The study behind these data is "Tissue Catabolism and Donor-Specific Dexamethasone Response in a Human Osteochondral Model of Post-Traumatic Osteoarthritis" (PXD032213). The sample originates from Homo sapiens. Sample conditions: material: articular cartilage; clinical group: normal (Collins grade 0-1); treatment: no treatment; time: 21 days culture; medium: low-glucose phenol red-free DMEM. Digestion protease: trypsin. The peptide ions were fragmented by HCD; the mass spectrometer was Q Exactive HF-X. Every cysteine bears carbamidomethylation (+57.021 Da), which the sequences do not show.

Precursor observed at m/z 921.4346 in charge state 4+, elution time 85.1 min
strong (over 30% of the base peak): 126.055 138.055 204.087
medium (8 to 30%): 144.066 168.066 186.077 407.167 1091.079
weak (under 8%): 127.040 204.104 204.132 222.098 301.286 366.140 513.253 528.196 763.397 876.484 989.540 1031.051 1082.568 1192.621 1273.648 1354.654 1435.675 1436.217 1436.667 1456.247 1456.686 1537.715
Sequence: no reliable match